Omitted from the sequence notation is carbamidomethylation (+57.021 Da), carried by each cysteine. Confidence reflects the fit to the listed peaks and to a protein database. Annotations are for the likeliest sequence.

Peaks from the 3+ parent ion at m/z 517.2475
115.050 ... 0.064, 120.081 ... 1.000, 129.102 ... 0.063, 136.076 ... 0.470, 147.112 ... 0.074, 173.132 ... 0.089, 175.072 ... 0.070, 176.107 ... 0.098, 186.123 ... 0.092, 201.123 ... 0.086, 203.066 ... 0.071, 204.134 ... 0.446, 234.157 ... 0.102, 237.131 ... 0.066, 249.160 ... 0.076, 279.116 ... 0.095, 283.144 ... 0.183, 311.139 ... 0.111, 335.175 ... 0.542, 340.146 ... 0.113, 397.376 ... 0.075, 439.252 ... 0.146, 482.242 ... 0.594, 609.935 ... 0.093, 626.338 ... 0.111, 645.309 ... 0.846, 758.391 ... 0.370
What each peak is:
147.112  y1+ +K
204.134  y2+ +G
335.175  y3+ +M
482.242  y4+ +F
645.309  y5+ +Y
758.391  y6+ +L
203.066  b2+ +SD
129.102  y1-H2O+
186.123  y2-H2O+
175.072  a2+
279.116  int FM
283.144  int YF-CO
311.139  int YF
120.081  imm. F
136.076  imm. Y
Possible sequences: {"SDLEEAFLYFMGK": 0.99}
Modified residues: none; Calculated monoisotopic mass: 1548.7170 Da; Precursor error: +2.3 ppm; Cleavages seen: 7 of 12; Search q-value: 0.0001; Protein match: ADP-dependent glucokinase (Adpgk, Q8VDL4); Residues: 113-125; Protein's organism: Mus musculus

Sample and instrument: Material from Mus musculus was analysed. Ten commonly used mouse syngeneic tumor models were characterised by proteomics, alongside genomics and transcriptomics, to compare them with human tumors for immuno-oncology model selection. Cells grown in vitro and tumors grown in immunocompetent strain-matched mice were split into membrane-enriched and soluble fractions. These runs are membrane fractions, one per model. The sample: strain: 4T1; tumor type: breast cancer; extract: membrane-enriched fraction. The proteins had been digested by trypsin. How were the spectra acquired? On Q Exactive, using HCD.